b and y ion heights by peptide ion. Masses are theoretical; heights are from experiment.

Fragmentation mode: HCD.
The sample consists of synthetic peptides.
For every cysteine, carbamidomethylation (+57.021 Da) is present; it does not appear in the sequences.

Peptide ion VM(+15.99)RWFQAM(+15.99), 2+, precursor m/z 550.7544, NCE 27
166.053, 999 (y1)
237.090, 360 (y2)
365.149, 60 (y3)
403.212, 80 (b3)
432.713, 90 (b6^2+)
468.231, 40 (b7^2+)
512.217, 30 (y4)
589.292, 90 (b4)
698.297, 20 (y5)
736.360, 220 (b5)
854.398, 100 (y6)
864.419, 390 (b6)
935.456, 320 (b7)
1001.433, 50 (y7)

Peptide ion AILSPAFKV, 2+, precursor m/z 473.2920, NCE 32
118.086, 30 (y1)
185.128, 809 (b2)
246.181, 390 (y2)
281.173, 340 (y5^2+)
298.213, 140 (b3)
324.689, 20 (y6^2+)
385.245, 50 (b4)
393.250, 300 (y3)
464.287, 90 (y4)
561.340, 999 (y5)
648.372, 559 (y6)
761.456, 789 (y7)
874.540, 30 (y8)

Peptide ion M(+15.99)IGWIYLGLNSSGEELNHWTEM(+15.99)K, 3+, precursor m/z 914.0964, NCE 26
147.113, 30 (y1)
261.127, 310 (b2)
294.148, 40 (y2)
318.148, 280 (b3)
504.228, 220 (b4)
524.238, 40 (y4)
617.312, 110 (b5)
710.318, 40 (y5)
780.375, 30 (b6)
782.341, 30 (y13^2+)
839.362, 90 (y14^2+)
847.377, 40 (y6)
893.459, 30 (b7)
895.904, 150 (y15^2+)
924.415, 500 (y16^2+)
961.420, 40 (y7)
980.957, 370 (y17^2+)
1062.489, 999 (y18^2+)
1074.504, 30 (y8)
1119.031, 719 (y19^2+)
1212.070, 230 (y20^2+)
1240.581, 699 (y21^2+)
1563.674, 40 (y13)

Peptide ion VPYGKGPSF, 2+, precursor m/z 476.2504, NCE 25
166.086, 10 (y1)
197.128, 50 (b2)
378.190, 20 (y7^2+)
426.716, 999 (y8^2+)
592.309, 80 (y6)
755.372, 180 (y7)
852.425, 100 (y8)